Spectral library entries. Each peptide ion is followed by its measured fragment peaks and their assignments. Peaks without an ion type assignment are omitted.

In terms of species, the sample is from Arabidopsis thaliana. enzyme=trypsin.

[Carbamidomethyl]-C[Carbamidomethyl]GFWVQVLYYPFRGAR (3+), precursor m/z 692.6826
159.090	16	W immonium
175.117	23	y1
185.163	19	VL-28 internal
190.063	11	a1
213.158	23	VL internal
228.133	10	VQ internal
247.084	13	a2
275.079	59	b2
394.152	10	a3
422.148	22	b3
515.265	12	y8^2+
571.806	20	y9^2+
621.342	26	y10^2+
676.862	15	y11-17^2+
685.371	68	y11^2+
707.303	8	b5
734.906	83	y12^2+
819.432	9	y13-17^2+
827.945	100	y13^2+
901.480	53	y14^2+
929.991	35	y15^2+
930.492	50	y15^2+ isotope
1125.579	8	y9-17
Match confidence: fairly confident, 90%

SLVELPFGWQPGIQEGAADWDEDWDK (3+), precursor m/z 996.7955
147.112	18	y1
155.081	36	PG internal
159.091	50	W immonium
173.128	57	a2
201.123	100	b2
217.133	25	PF-28 internal
229.118	41	VE internal
245.128	24	PF internal
258.108	19	QE internal
262.140	40	y2
268.165	22	PGI internal
300.192	52	b3
302.113	17	DW internal
302.150	36	PFG internal
396.225	39	QPGI internal
411.224	24	b4-18
429.235	76	b4
448.220	48	y3
488.230	35	PFGW internal
525.268	28	PGIQE internal
542.319	24	b5
563.247	39	y4
616.289	85	PFGWQ internal
692.291	46	y5
807.318	45	y6
916.400	51	y16^2+
993.400	66	y7
1108.426	59	y8
1157.597	19	b10
1179.464	55	y9
1250.505	19	y10
1307.523	63	y11
1436.565	33	y12
1547.603	25	y13-17
1831.781	34	y16
Match confidence: confident, 99%